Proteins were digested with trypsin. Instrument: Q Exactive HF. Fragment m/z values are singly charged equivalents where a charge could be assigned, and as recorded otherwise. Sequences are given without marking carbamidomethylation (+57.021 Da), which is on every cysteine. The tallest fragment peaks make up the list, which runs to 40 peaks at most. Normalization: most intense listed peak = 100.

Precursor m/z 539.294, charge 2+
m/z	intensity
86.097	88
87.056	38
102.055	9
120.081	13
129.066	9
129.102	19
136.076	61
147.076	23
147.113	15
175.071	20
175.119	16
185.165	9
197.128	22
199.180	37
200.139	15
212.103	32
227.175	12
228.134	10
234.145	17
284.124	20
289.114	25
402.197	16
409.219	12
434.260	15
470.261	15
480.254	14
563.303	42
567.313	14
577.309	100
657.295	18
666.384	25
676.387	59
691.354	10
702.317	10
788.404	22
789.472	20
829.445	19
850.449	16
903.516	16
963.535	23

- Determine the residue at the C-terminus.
  It is lysine (K).

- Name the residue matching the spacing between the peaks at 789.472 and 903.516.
  The gap equals 114.044 and corresponds to asparagine (N), which has a residue mass of 114.043.

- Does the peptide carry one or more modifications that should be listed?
  No, none.

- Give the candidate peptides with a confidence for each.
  {"SSNLIESLSK": "99%"}

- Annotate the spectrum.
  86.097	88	immonium L/I
87.056	38	immonium N
102.055	9	immonium E
120.081	13	none
129.066	9	none
129.102	19	y1-H2O
136.076	61	none
147.076	23	a2
147.113	15	y1
175.071	20	b2
175.119	16	none
185.165	9	none
197.128	22	none
199.180	37	none
200.139	15	none
212.103	32	none
227.175	12	none
228.134	10	none
234.145	17	y2
284.124	20	none
289.114	25	b3
402.197	16	b4
409.219	12	none
434.260	15	y4
470.261	15	NLIE internal
480.254	14	none
563.303	42	y5
567.313	14	none
577.309	100	none
657.295	18	none
666.384	25	none
676.387	59	y6
691.354	10	none
702.317	10	none
788.404	22	none
789.472	20	y7
829.445	19	none
850.449	16	none
903.516	16	y8
963.535	23	none

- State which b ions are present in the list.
  b2, b3 and b4.

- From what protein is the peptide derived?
  Protein PSK SIMULATOR 3 (PSI3, P0DO24), residues 163 to 172.

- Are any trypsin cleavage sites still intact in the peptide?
  None.